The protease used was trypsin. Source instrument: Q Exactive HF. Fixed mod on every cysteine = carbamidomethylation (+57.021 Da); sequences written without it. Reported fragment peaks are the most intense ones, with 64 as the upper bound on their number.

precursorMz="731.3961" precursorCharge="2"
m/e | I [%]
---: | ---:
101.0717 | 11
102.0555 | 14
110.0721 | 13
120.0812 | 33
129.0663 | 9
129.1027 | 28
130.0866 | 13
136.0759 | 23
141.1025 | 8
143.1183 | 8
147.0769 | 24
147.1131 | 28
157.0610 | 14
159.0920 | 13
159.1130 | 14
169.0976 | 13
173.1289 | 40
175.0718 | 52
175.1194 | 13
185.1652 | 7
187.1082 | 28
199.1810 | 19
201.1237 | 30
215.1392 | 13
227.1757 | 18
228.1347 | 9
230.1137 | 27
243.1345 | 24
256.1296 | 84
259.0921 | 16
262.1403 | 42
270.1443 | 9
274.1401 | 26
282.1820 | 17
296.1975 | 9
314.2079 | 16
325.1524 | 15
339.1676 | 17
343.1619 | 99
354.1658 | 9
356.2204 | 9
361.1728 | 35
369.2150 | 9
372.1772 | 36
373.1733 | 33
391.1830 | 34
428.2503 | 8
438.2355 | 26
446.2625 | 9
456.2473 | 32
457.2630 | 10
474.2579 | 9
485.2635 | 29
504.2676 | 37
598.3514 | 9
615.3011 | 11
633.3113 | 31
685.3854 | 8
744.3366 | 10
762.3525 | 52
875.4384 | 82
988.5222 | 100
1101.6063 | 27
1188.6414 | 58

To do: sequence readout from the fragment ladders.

For the precursor at m/z 731.3961 in charge state 2+, the neutral mass is 1460.778 Da.

y series, C-terminal residue first, counted from water plus a proton (19.018):
y1 147.1131: +128.0953 = K
y2 262.1403: +115.0272 = D
y3 391.1830: +129.0427 = E
y4 504.2676: +113.0846 = L/I
y5 633.3113: +129.0437 = E
y6 762.3525: +129.0412 = E
y7 875.4384: +113.0859 = L/I
y8 988.5222: +113.0838 = L/I
y9 1101.6063: +113.0841 = L/I
y10 1188.6414: +87.0351 = S
MH+ - last y ion: 273.14 = unidentified residues

Stepping through the b ions from the N-terminus, beginning from a proton (1.007):
b2 175.0718: +174.0645 = tentatively S + S
b3 274.1401: +99.0683 = V
b4 361.1728: +87.0327 = S
b5 474.2579: +113.0851 = L/I

The steps fix <174.0645>VSLLLEELEDK, where a mass stands for residues that they leave open. Read L as L or I.

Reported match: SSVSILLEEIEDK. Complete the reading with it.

- SS: calculated 174.064, observed 174.0645
The peptide's calculated mass is 1460.761 Da.

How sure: confident, 99%
Interpreted peaks: y1+ = 147.11 | y2+ = 262.14 | y3+ = 391.18 | y4+ = 504.27 | y5+ = 633.31 | y6+ = 762.35 | y7+ = 875.44 | y8+ = 988.52 | y9+ = 1101.61 | y10+ = 1188.64 | b2+ = 175.07 | b3+ = 274.14 | b4+ = 361.17 | b5+ = 474.26 | y1-H2O+ = 129.10 | y1-NH3+ = 130.09 | y3-H2O+ = 373.17 | y5-H2O+ = 615.30 | y6-H2O+ = 744.34 | b2-H2O+ = 157.06 | b3-H2O+ = 256.13 | b4-H2O+ = 343.16 | b5-H2O+ = 456.25 | a2+ = 147.08 | a5+ = 446.26 | internal SV-CO = 159.11 | internal SV-H2O = 169.10 | internal SI-CO = 173.13 | internal SV = 187.11 | internal IL-CO = 199.18 | internal SI = 201.12 | internal LE-CO = 215.14 | internal IL = 227.18 | internal LE = 243.13 | internal EE = 259.09 | internal SIL-H2O = 296.20 | internal SIL = 314.21 | internal LEE-H2O = 354.17 | internal LLE = 356.22 | internal LEE = 372.18 | internal LLEE = 485.26 | immonium E = 102.06